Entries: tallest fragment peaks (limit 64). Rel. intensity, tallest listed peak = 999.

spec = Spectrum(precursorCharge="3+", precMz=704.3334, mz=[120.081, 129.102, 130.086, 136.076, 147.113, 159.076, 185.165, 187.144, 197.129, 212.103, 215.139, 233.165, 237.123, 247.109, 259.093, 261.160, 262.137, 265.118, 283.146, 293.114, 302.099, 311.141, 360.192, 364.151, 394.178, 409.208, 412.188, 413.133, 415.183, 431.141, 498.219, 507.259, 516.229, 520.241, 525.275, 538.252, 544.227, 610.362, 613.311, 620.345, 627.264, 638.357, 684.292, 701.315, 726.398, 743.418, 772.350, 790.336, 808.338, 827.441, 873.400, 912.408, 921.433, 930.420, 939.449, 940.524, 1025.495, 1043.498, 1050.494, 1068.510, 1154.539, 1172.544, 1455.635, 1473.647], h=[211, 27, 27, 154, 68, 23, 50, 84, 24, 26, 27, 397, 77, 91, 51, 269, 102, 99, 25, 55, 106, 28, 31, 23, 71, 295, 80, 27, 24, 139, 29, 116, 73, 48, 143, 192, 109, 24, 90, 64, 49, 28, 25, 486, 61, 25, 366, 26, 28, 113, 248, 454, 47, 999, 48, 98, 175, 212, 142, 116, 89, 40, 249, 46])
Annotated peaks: 147.11 (y(1) +K); 262.14 (y(2) +D); 409.21 (y(3) +F); 538.25 (y(4) +E); 701.32 (y(5) +Y); 772.35 (y(6) +A); 873.40 (y(7) +T); 930.42 (y(8) +G); 1043.50 (y(9) +L); 1172.54 (y(10) +E); 1473.65 (y(13) +N[+0.9840]GE); 261.16 (b(2) +IF); 525.28 (b(4) +YT); 638.36 (b(5) +L); 939.45 (b(8) +N[+0.9840]GE); 129.10 (y(1)-H2O); 130.09 (y(1)-NH3); 520.24 (y(4)-H2O); 684.29 (y(5)-NH3); 912.41 (y(8)-H2O); 1025.50 (y(9)-H2O); 1154.54 (y(10)-H2O); 1455.64 (y(13)-H2O); 507.26 (b(4)-H2O); 620.35 (b(5)-H2O); 921.43 (b(8)-H2O); 1050.49 (b(9)-H2O); 233.17 (a(2)); 610.36 (a(5)); 159.08 (GT internal); 187.14 (TL-CO internal); 197.13 (TL-H2O internal); 215.14 (TL internal); 237.12 (YT-CO internal); 247.11 (YT-H2O internal); 259.09 (EE internal); 265.12 (YT internal); 283.15 (FY-CO internal); 293.11 (YE internal); 302.10 (N[+0.9840]GE internal); 311.14 (FY internal); 364.15 (AYE internal); 394.18 (FYT-H2O internal); 412.19 (FYT internal); 415.18 (LN[+0.9840]GE internal); 431.14 (N[+0.9840]GEE internal); 120.08 (imm F); 136.08 (imm Y)
Peptide call: IFYTLN[+0.9840]GEELGTAYEFDK
Confidence in the match: 95%
Could also be: none in contention
Molecular formula: C98H139N19O33; Calculated mass: 2109.9783 Da; Bond coverage: 13 of 17; Source protein: Heterogeneous nuclear ribonucleoprotein U-like protein 1 (LOC113505054, A0A7E5WSU1); Residues: 550-567; Order not shown by the fragments: I1-F2, Y3-T4, N6-E8

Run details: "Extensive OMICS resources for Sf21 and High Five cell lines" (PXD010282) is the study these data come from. The study covers Spodoptera frugiperda and Trichoplusia ni. Conditions of this sample: strain: High Five; material: cells; extract: tryptic peptides, high pH reversed-phase prefractionated; method: MaxQuant Andromeda peak list, HCD FTMS. Digestion: trypsin. The software merged each recognised isotope cluster into one peak at charge 1.